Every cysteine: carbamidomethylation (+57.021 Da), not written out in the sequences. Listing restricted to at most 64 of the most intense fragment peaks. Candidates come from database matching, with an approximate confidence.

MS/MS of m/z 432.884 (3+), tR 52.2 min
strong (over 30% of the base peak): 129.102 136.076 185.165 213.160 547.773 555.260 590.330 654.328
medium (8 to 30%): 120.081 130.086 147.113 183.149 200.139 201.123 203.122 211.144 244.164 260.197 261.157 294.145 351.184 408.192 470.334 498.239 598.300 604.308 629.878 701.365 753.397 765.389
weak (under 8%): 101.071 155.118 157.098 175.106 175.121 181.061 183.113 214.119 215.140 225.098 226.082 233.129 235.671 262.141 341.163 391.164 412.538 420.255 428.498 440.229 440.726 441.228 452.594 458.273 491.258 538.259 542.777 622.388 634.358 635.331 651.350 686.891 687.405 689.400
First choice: TTVDREFSWR
P(correct): 0.90
Modifications: none
Monoisotopic mass: 1295.6258 Da
Explained intensity: 11%
Bonds covered: 5 of 9
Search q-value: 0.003
Residues whose order the peaks leave open: R5-W9
Fragment annotation: 175.121 -> y1 +R, 440.726 -> y6++, 498.239 -> y7++ +D, 547.773 -> y8++ +V, 598.300 -> y9++ +T, 175.106 -> a2, 120.081 -> imm. F, 441.228 -> y6++ 13C
Looks chimeric with: LVVFM[Oxidation]NK (2+), giving 147.113 -> y1, 213.160 -> b2, 261.157 -> y2, 408.192 -> y3, 555.260 -> y4, 654.328 -> y5, 753.397 -> y6

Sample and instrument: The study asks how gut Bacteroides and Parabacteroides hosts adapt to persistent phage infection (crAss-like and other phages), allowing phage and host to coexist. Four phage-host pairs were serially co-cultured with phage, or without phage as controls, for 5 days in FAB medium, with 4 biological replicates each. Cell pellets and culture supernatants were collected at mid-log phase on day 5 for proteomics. The digestion used trypsin. Instrument and fragmentation method: Orbitrap Exploris 480, HCD.